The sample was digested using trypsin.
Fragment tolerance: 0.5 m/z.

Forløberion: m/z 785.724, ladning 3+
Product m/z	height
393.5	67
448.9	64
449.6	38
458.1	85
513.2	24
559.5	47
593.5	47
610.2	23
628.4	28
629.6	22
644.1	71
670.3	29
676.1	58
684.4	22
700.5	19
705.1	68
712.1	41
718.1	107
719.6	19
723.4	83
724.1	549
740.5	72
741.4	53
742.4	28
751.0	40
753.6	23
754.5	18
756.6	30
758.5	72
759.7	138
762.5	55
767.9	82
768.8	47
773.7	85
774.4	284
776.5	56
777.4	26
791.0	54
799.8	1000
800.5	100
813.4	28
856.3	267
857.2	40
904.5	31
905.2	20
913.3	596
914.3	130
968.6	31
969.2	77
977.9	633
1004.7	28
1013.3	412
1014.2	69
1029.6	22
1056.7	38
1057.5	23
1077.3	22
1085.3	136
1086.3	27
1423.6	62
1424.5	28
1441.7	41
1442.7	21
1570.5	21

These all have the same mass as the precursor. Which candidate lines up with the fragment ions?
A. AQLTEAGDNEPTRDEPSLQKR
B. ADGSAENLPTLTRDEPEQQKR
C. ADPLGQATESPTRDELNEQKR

B.

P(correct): 99%
Ions assigned: {"559.5": "y(4)", "458.1": "y(7)++", "1029.6": "y(8)", "593.5": "y(9)++", "644.1": "y(10)++", "751.0": "y(12)++", "799.8": "y(13)++", "856.3": "y(14)++", "913.3": "y(15)++", "977.9": "y(16)++", "1013.3": "y(17)++", "1056.7": "y(18)++", "1085.3": "y(19)++", "724.1": "y(19)+++", "758.5": "b(8)", "1441.7": "b(14)", "1570.5": "b(15)", "513.2": "b(6)-H2O", "1423.6": "b(14)-H2O", "718.1": "y(19)-H2O+++ or y(19)-NH3+++", "1424.5": "b(14)-H2O 13C", "1442.7": "b(14) 13C"}